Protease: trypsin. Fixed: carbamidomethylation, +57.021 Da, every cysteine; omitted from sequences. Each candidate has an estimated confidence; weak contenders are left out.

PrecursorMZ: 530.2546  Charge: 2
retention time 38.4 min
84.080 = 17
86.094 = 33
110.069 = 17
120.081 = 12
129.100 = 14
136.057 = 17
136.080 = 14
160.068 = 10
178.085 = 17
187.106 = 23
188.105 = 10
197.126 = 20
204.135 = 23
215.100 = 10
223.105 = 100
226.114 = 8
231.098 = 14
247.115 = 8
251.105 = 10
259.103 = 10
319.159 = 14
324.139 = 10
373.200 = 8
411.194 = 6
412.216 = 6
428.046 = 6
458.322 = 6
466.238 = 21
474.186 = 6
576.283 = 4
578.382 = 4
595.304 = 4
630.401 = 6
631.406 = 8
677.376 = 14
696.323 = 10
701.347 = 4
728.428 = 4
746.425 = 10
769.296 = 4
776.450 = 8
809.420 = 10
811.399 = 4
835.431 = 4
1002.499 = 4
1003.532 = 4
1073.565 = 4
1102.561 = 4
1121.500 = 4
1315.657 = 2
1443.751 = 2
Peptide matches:
  SYLTEFDGK 0.99
Molecular formula: C48H70N10O17
Calculated monoisotopic mass: 1058.4920 Da
Mass error: +2.5 ppm
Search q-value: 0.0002
Order not fixed by the main ion series: S1-Y2, T4-E5, G8-K9
Fragment annotation:
ion	m/z
imm K-NH3	84.08
imm L/I	86.09
imm F	120.08
y1-H2O	129.10
imm Y	136.08
y2-NH3	187.11
y2	204.14
a2	223.11
internal TE	231.10
b2	251.11
y3	319.16
y4	466.24
b5-H2O	576.28
y6	696.32
y7	809.42